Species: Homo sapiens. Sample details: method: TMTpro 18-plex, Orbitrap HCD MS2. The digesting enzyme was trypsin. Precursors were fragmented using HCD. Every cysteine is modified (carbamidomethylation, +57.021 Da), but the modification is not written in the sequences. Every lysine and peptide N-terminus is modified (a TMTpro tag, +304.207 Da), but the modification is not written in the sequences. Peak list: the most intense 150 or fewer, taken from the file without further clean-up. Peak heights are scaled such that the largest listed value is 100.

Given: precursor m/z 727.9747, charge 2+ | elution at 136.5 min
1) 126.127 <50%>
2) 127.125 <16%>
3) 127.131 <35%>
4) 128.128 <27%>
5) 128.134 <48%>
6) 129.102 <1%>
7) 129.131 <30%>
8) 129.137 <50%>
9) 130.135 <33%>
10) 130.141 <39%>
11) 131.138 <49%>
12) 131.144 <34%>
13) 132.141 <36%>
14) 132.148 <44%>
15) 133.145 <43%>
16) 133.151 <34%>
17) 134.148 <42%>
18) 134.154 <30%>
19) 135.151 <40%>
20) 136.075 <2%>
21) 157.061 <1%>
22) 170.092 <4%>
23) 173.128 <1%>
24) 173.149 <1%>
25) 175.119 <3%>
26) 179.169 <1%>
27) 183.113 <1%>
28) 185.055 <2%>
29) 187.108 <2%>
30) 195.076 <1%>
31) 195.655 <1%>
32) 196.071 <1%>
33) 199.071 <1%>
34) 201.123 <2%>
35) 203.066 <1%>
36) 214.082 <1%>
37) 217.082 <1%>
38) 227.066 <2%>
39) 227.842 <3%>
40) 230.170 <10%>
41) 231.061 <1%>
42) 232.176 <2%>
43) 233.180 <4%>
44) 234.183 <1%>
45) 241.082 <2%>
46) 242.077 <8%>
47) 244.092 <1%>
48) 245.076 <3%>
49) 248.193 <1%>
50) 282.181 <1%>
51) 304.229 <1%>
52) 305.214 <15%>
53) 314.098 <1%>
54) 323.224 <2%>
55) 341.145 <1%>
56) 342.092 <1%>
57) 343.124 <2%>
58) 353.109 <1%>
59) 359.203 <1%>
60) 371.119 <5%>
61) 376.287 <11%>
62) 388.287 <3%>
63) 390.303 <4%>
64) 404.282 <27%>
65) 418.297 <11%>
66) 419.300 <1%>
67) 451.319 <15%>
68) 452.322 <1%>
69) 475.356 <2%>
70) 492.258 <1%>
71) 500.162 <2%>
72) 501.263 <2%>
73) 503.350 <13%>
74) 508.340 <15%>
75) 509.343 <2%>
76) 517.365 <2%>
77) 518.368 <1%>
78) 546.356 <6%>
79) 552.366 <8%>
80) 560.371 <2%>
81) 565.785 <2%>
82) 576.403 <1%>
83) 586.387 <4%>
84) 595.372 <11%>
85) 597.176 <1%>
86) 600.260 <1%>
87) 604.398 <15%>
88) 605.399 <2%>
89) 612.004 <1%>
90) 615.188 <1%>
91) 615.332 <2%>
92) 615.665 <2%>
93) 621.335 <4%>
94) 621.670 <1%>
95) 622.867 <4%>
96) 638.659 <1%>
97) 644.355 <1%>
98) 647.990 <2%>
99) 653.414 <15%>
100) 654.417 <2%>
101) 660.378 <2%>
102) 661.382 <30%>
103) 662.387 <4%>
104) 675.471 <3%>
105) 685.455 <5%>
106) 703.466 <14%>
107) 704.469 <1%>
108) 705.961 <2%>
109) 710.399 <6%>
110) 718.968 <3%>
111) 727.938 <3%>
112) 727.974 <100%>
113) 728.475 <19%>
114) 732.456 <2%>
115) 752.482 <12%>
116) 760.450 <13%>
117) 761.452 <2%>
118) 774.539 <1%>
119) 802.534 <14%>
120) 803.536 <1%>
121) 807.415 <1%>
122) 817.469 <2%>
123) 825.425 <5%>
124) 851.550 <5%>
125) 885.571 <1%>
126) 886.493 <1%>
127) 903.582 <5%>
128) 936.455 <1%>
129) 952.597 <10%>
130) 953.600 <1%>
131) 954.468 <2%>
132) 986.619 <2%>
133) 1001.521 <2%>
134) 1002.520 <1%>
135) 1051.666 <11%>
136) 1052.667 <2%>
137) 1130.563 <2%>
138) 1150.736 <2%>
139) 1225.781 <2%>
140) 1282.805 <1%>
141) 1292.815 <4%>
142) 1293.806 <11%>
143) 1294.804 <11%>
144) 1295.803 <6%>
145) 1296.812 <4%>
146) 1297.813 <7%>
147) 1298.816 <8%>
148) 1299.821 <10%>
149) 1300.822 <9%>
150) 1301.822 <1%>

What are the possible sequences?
{"VVTVVTTK": 0.99}

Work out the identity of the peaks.
451.319 y1, 552.366 y2, 653.414 y3, 752.482 y4, 851.550 y5, 952.597 y6, 1051.666 y7, 404.282 b1, 503.350 b2, 604.398 b3, 703.466 b4, 802.534 b5, 903.582 b6, 586.387 b3-18, 685.455 b4-18, 885.571 b6-18, 986.619 b7-18, 376.287 a1, 475.356 a2, 576.403 a3, 675.471 a4, 774.539 a5, 718.968 prec-18^2, 727.974 prec^2, 305.214 intact tag, 126.127 reporter, 127.125 reporter, 127.131 reporter, 128.128 reporter, 128.134 reporter, 129.131 reporter, 129.137 reporter, 130.135 reporter, 130.141 reporter, 131.138 reporter, 131.144 reporter, 132.141 reporter, 132.148 reporter, 133.145 reporter, 133.151 reporter, 134.148 reporter, 134.154 reporter, 135.151 reporter, 452.322 y1 iso1, 605.399 b3 iso1, 654.417 y3 iso1, 704.469 b4 iso1, 728.475 prec^2 iso1, 803.536 b5 iso1, 953.600 y6 iso1, 1052.667 y7 iso1